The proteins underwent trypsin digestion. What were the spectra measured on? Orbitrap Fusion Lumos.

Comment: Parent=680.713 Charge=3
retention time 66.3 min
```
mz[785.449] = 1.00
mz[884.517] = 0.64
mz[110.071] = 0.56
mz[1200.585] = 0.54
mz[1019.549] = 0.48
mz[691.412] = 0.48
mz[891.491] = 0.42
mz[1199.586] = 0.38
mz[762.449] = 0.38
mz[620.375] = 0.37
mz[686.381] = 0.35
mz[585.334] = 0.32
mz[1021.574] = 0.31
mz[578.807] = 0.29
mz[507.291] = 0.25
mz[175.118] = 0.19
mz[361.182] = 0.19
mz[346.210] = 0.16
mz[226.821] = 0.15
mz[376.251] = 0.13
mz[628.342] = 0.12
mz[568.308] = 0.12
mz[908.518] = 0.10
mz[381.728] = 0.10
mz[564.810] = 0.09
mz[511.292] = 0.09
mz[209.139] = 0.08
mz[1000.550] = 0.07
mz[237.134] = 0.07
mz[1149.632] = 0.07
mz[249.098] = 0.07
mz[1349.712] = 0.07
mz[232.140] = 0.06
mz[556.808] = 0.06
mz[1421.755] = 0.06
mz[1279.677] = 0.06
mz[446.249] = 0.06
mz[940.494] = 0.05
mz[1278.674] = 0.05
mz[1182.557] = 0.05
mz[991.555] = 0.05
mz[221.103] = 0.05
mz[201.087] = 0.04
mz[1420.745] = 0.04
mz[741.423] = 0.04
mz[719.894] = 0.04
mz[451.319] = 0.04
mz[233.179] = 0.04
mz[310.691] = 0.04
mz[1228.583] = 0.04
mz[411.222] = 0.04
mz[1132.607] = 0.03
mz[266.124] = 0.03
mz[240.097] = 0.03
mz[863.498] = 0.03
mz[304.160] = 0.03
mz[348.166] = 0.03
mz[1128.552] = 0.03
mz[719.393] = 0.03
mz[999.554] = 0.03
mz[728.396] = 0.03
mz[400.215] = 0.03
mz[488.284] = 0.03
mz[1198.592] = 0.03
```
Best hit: (+304.21)-AMLAAEQHVVTPALER (confidence 99%)
Modifications: a TMTpro tag on the N-terminus
Molecular formula: C83[13C]7H151N23[15N]2O26S
Bond coverage: 14 of 15
Neutral mass: 2039.117 Da
Stretches of unproven order: A13-L14
Annotation:
* 175.118 = y1+
* 304.160 = y2+
* 488.284 = y4+
* 585.334 = y5+
* 686.381 = y6+
* 785.449 = y7+
* 884.517 = y8+
* 1021.574 = y9+
* 511.292 = y9++
* 1149.632 = y10+
* 1278.674 = y11+
* 1349.712 = y12+
* 1420.745 = y13+
* 376.251 = b1+
* 507.291 = b2+
* 620.375 = b3+
* 691.412 = b4+
* 762.449 = b5+
* 891.491 = b6+
* 1019.549 = b7+
* 578.807 = b8++
* 628.342 = b9++
* 728.396 = b11++
* 400.215 = y3-NH3+
* 568.308 = y5-NH3+
* 1132.607 = y10-NH3+
* 719.393 = b11-H2O++
* 863.498 = a6+
* 991.555 = a7+
* 201.087 = internal AE
* 209.139 = internal HV-CO
* 237.134 = internal HV
* 266.124 = internal QH
* 411.222 = internal PALE
* 110.071 = immonium H
* 719.894 = b11-H2O++ iso1
* 1279.677 = y11+ iso1
* 1421.755 = y13+ iso1